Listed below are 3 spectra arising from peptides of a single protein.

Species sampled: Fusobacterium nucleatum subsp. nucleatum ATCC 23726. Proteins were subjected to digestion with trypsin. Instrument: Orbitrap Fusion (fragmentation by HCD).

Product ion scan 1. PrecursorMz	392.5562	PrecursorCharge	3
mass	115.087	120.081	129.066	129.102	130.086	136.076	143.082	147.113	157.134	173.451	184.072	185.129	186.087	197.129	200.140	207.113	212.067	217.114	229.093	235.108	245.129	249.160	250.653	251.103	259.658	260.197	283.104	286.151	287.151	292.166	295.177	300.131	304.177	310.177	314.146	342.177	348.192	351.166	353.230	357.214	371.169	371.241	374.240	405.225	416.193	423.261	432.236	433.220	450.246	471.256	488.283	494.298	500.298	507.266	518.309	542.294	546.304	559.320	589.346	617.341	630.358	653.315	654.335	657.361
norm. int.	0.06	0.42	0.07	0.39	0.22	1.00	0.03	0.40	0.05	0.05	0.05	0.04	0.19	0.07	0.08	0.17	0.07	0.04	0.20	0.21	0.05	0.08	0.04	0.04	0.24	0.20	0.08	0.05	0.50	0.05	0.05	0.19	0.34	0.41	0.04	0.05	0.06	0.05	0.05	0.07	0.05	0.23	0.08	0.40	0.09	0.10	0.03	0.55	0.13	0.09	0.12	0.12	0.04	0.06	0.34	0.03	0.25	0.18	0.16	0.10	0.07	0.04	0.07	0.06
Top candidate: FREIAANNLK [99%]
Fragment matches: 433.220 = b3, 287.151 = b2-NH3, 120.081 = imm F, 405.225 = a3, 147.113 = y1, 129.102 = y1-H2O, 518.309 = a4, 304.177 = b2, 546.304 = b4, 130.086 = y1-NH3, 229.093 = int. NN, 260.197 = y2, 186.087 = int. AN, 300.131 = int. ANN, 559.320 = y5, 589.346 = a5, 488.283 = y4, 617.341 = b5, 416.193 = b3-NH3, 471.256 = y4-NH3, 374.240 = y3, 357.214 = y3-NH3, 630.358 = y6, 115.087 = int. AA-CO, 157.134 = int. IA-CO, 286.151 = int. RE, 371.169 = int. AANN, 342.177 = int. NNL, 185.129 = int. IA, 217.114 = b3++, 542.294 = y5-NH3, 143.082 = int. AA

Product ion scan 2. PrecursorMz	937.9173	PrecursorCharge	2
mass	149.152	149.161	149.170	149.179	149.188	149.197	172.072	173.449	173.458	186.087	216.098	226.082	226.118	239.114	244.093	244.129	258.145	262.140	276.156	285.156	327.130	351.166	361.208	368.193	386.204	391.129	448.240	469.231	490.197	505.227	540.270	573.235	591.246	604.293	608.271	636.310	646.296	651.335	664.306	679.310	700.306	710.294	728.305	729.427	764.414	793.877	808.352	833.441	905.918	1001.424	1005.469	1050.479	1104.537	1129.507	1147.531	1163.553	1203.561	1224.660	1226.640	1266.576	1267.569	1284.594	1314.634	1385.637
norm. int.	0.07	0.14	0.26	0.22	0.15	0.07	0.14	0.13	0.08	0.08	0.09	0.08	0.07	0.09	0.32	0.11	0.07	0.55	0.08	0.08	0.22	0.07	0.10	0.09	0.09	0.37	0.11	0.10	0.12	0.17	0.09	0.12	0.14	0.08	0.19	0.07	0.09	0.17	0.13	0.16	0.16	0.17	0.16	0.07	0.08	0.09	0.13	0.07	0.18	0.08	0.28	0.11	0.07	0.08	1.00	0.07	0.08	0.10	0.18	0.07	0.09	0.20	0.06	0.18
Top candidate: NEM[Oxidation]VTHPLEEAC[Carbamidomethyl]SVDK [99%]
Fragment matches: 1147.531 = y10, 262.140 = y2, 391.129 = b3, 244.093 = b2, 327.130 = b3-CH4SO, 1284.594 = y11, 608.271 = y5, 905.918 = precursor-CH4SO++, 1385.637 = y12, 710.294 = b6-H2O, 700.306 = a6, 728.305 = b6, 679.310 = y6, 591.246 = b5, 664.306 = b6-CH4SO, 808.352 = y7, 490.197 = b4, 573.235 = b5-H2O, 1050.479 = y9, 448.240 = y4, 244.129 = y2-H2O, 361.208 = y3, 469.231 = int. PLEE, 239.114 = int. TH, 1267.569 = b11, 216.098 = a2, 540.270 = int. PLEEA, 1203.561 = b11-CH4SO, 226.082 = b2-H2O, 1266.576 = y11-H2O

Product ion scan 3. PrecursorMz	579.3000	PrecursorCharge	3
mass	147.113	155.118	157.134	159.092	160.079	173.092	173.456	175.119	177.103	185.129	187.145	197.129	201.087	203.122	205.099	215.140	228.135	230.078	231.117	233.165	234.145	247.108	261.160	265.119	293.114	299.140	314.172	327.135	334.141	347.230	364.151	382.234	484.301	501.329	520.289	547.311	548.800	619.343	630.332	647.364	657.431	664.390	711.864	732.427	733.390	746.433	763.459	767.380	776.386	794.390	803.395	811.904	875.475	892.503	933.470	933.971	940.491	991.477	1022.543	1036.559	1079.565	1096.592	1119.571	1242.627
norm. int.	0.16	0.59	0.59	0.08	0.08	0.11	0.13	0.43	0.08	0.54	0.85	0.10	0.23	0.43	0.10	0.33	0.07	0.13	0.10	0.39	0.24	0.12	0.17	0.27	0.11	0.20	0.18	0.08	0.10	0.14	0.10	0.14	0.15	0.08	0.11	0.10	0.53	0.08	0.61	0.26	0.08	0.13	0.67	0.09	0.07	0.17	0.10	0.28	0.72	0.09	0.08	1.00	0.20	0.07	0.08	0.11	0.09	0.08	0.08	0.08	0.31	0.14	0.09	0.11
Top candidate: IAEYYGFEVYGIRR [99%]
Fragment matches: 811.904 = y13++, 776.386 = y12++, 711.864 = y11++, 630.332 = y10++, 157.134 = a2, 185.129 = b2, 548.800 = y9++, 175.119 = y1, 1079.565 = y9-NH3, 767.380 = y12-H2O++, 265.119 = int. EY-CO, 647.364 = y5-NH3, 201.087 = int. AE, 875.475 = y7-NH3, 299.140 = int. YY-CO, 314.172 = b3, 746.433 = y6-NH3, 484.301 = y4-NH3, 1096.592 = y9, 382.234 = y6++, 664.390 = y5, 1242.627 = y10-NH3, 520.289 = y8++, 173.092 = int. AE-CO, 293.114 = int. EY, 763.459 = y6, 364.151 = int. AEY, 334.141 = int. GFE, 205.099 = int. GF, 803.395 = y13-NH3++, 501.329 = y4, 177.103 = int. GF-CO, 1022.543 = y8-NH3, 327.135 = int. YY, 892.503 = y7
Further peaks fit a co-eluting peptide: VMTIFIENDKKEEWAELSK, 4+, precursor 578.30. Ions: 147.113 = y1, 231.117 = b2, 234.145 = y2, 347.230 = y3, 547.311 = y5, 733.390 = y6, 991.477 = y8, 1119.571 = y9

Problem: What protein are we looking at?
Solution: ATP-dependent 6-phosphofructokinase (pfkA, Q8RG98).

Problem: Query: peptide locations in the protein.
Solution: IAEYYGFEVYGIRR (27-40), FREIAANNLK (82-91), NEMVTHPLEEACSVDK (291-306).

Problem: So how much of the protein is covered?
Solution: They cover 40 of 322 residues (12%).